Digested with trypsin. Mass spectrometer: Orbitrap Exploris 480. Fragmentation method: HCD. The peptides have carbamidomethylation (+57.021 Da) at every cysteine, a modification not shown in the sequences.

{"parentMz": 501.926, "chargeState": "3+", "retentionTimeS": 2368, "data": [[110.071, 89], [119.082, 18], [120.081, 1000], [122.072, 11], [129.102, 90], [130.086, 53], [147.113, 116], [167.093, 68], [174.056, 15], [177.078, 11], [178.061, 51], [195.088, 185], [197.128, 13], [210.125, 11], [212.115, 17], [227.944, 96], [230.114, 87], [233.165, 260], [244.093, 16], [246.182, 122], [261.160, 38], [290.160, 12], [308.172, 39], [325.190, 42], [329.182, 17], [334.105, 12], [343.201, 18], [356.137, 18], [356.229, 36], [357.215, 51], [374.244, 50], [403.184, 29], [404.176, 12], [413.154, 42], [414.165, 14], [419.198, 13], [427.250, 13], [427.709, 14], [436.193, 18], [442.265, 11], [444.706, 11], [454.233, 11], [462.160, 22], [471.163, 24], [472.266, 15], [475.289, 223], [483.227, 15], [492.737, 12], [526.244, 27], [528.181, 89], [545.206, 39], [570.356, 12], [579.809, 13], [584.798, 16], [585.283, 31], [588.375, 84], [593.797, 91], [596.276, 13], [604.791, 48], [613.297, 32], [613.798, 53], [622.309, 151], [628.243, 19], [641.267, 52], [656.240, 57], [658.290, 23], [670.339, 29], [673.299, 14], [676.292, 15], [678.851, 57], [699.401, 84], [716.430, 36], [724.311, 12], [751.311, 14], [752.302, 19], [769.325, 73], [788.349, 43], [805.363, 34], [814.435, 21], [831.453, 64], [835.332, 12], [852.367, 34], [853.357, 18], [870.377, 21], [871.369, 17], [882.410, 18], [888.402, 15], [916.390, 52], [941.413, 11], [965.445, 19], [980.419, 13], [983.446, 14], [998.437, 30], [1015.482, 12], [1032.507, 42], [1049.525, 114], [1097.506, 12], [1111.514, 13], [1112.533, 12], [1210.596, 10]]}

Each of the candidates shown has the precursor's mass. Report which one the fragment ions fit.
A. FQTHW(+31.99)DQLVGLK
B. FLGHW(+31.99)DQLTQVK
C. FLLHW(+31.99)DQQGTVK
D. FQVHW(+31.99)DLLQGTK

B, that is, FLGHW(+31.99)DQLTQVK.

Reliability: probable
Assignments:
immonium F 120.081
a2 233.165
y4 475.289
int(GH) 195.088
y10(2+) 622.309
y2 246.182
y1 147.113
y8 1049.525
y9(2+) 593.797
y1-H2O 129.102
immonium H 110.071
int(GHW(+31.99)D) 528.181
int(TQ) 230.114
y5 588.375
y6-NH3 699.401
int(GH-CO) 167.093
y7 831.453
y11(2+) 678.851
y10-NH3(2+) 613.798
y1-NH3 130.086
b7 916.390
y3-NH3 357.215
y3 374.244
b6 788.349
int(QLT-H2O) 325.190
y8-NH3 1032.507
int(LGH) 308.172
b2 261.160
y3-H2O 356.229
y6 716.430
y10-H2O(2+) 613.297
y9-NH3(2+) 585.283
y11-NH3(2+) 670.339
int(LGHW(+31.99)) 526.244
int(HW(+31.99)D) 471.163
int(W(+31.99)DQ) 462.160
y7-NH3 814.435
int(QLT) 343.201
int(HW(+31.99)) 356.137
int(TQV) 329.182
y9-H2O(2+) 584.798
int(DQ) 244.093
a7 888.402
b5 673.299
b9-H2O 1112.533
int(W(+31.99)D) 334.105
y5-H2O 570.356
int(LTQV) 442.265